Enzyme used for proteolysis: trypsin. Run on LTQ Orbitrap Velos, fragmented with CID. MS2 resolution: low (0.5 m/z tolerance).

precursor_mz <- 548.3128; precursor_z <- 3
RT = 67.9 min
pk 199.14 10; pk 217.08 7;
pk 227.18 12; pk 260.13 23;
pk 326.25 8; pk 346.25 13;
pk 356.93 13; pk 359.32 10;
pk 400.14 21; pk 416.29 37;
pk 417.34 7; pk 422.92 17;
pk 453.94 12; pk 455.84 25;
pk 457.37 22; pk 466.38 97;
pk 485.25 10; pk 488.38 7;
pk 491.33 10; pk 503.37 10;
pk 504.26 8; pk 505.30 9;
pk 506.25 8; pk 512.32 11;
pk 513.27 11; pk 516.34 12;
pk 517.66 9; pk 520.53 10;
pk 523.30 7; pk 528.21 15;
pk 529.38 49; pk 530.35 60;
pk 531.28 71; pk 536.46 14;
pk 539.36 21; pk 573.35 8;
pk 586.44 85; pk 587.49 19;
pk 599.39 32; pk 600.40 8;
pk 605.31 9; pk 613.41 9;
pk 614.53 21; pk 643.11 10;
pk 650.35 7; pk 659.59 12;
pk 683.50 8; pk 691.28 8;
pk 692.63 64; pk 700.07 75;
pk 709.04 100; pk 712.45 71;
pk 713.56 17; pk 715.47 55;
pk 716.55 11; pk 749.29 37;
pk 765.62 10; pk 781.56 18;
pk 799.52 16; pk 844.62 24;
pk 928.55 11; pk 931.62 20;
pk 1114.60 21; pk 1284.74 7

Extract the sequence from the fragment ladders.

The precursor is at m/z 548.3128, its charge is 3+, and its neutral mass is 1641.917 Da.

The y series is read from the C-terminus and starts from water plus a proton (19.018):
y2 260.13: +241.11 = a gap that could be K/Q + L/I
y3 359.32: +99.19 = V
y4 416.29: +56.97 = G
y5 529.38: +113.09 = L/I
y6 586.44: +57.06 = G
y7 715.47: +129.03 = E
y8 844.62: +129.15 = E
y9 931.62: +87.00 = S
Last y -> MH+ (whole peptide): 711.30 = residues left unassigned

b series read N-terminus first; origin at a proton (1.007):
b2 227.18: +226.17 = a gap that could be E + P, or L/I + L/I
b3 326.25: +99.07 = V
b5 528.21: +201.96 = a gap that could be A + M, or C + V, or D + S, or T + T
b6 599.39: +71.18 = A
b7 712.45: +113.06 = L/I
b8 799.52: +87.07 = S
b9 928.55: +129.03 = E
b ion 1114.60: +186.05 = a gap that could be W, or A + D, or E + G, or S + V
b ion 1284.74: +170.14 = a gap that could be A + V, or G + L/I
How far from the last b ion to MH+ minus water? 340.17 = residues left unassigned

So far the sequence reads [gap 226.17]V[gap 201.96]ALSEEGLGV[gap 241.11], with masses in place of the unread parts. L stands for leucine or isoleucine, which have the same mass.

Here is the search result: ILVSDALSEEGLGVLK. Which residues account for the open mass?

IL weighs 226.168, for the gap of 226.17.
SD weighs 202.059, for the gap of 201.96.
LK weighs 241.179, for the gap of 241.11.
The whole peptide comes to 1641.919 Da, against 1641.917 measured.

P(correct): 99%
Peak assignments: 199.14 a2, 227.18 b2, 260.13 y2, 326.25 b3, 356.93 b7++, 359.32 y3, 400.14 b8++, 416.29 y4, 417.34 y4 isotope, 422.92 y8++, 455.84 b9-H2O++, 457.37 y9-H2O++, 466.38 y9++, 520.53 b10-H2O++, 528.21 b5, 529.38 y5, 586.44 y6, 587.49 y6 isotope, 599.39 b6, 600.40 b6 isotope, 605.31 b12-H2O++, 614.53 b12++, 643.11 b13++, 650.35 y13-H2O++, 659.59 y13++, 683.50 b14-H2O++, 692.63 b14++, 700.07 y14-H2O++, 709.04 y14++, 712.45 b7, 713.56 b7 isotope, 715.47 y7, 716.55 y7 isotope, 749.29 b15++, 765.62 y15++, 799.52 b8, 844.62 y8, 928.55 b9, 931.62 y9, 1114.60 b11, 1284.74 b13